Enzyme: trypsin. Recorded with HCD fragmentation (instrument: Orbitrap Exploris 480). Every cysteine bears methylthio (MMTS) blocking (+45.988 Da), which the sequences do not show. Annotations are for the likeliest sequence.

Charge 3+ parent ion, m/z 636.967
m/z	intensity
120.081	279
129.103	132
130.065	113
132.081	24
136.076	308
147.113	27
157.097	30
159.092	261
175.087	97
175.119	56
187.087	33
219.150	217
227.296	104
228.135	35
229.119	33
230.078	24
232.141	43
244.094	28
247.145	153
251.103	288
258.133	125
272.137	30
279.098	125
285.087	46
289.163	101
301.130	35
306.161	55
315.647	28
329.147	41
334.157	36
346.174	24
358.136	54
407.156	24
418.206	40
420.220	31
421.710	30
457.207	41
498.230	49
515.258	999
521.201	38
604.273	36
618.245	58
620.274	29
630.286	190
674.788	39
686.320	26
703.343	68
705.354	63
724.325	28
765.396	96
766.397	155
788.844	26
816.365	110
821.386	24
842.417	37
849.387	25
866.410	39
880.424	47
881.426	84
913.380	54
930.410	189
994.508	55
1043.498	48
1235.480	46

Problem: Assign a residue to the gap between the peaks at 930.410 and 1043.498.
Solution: Peak-to-peak difference 113.088; matches leucine or isoleucine (L/I), residue mass 113.084.

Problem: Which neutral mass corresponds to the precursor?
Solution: Subtract 1.00728 from the m/z and multiply the result by 3: 1907.879 Da.

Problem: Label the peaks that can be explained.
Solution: y1 at 175.119 | y2 at 289.163 | y3 at 418.206 | y4 at 515.258 | y4^2 at 258.133 | y5 at 630.286 | y5^2 at 315.647 | y6 at 816.365 | y7 at 930.410 | y8 at 1043.498 | b2 at 247.145 | b6 at 703.343 | b7 at 866.410 | y2-17 at 272.137 | y4-17 at 498.230 | y7-17 at 913.380 | b6-17 at 686.320 | b7-17 at 849.387 | a2 at 219.150 | internal LN at 228.135 | internal ND at 230.078 | internal DQ at 244.094 | internal NW at 301.130 | internal VND at 329.147 | internal NDQ at 358.136 | internal DQY at 407.156 | internal VNDQ at 457.207 | internal NDQY at 521.201 | imm. F at 120.081 | imm. Y at 136.076 | imm. W at 159.092

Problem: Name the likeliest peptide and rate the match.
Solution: {"VFVNDQYLNWDPENR": 0.99}

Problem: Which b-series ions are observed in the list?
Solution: b2, b6 and b7.

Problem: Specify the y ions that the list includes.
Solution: y1, y2, y3, y4, y5, y6, y7 and y8.

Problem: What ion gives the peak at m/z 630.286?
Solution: The ion y5 accounts for m/z 630.286: the last 5 residues (DPENR), charge 1+.

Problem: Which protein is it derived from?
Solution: Phosphoenolpyruvate carboxykinase (ATP) 1 (PCK1, Q9T074), residues 239 to 253; number of other genes with the same peptide: 7.